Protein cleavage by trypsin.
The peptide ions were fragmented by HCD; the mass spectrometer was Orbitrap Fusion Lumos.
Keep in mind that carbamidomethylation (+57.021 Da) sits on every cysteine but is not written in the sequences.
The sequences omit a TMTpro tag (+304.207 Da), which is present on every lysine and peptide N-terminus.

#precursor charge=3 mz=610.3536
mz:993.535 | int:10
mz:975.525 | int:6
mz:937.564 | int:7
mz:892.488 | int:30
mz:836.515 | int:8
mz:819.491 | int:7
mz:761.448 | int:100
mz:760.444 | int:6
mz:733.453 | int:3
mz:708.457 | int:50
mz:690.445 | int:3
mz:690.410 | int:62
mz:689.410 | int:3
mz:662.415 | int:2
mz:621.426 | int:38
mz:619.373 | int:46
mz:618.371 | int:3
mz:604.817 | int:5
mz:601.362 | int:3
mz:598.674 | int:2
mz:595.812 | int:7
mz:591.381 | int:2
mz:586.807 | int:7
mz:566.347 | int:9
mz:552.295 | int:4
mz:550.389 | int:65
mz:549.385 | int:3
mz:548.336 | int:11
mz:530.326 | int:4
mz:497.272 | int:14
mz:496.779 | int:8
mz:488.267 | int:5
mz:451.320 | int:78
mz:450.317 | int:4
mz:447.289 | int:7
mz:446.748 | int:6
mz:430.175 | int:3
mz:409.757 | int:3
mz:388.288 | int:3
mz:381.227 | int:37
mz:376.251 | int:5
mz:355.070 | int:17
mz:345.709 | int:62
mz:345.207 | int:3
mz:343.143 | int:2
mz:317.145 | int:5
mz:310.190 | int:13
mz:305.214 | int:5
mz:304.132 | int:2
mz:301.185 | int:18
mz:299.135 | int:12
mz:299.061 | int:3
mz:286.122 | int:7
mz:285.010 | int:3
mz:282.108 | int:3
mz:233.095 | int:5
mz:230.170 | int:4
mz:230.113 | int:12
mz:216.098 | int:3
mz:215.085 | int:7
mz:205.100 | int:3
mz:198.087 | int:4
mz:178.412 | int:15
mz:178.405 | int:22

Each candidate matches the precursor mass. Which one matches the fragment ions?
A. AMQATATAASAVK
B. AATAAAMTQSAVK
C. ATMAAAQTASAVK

Choice B (AATAAAMTQSAVK). The matched b and y ions number 5 for A, 14 for B and 5 for C.

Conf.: 99%
Identified fragments:
761.448 b(6)
451.320 y(1)
550.389 y(2)
690.410 b(5)
708.457 y(4)
619.373 b(4)
621.426 y(3)
892.488 b(7)
230.113 internal TQ
299.135 internal TQS-H2O
548.336 b(3)
993.535 b(8)
836.515 y(5)
286.122 internal AMT-H2O
215.085 internal MT-H2O
819.491 y(5)-NH3
937.564 y(6)
447.289 b(2)
975.525 b(8)-H2O
305.214 intact tag
233.095 internal MT
376.251 b(1)
317.145 internal TQS
198.087 internal QS-H2O
530.326 b(3)-H2O
409.757 y(5)-H2O++
601.362 b(4)-H2O
733.453 a(6)
216.098 internal QS
690.445 y(4)-H2O
205.100 internal MT-CO
304.132 internal AMT
662.415 a(5)
591.381 a(4)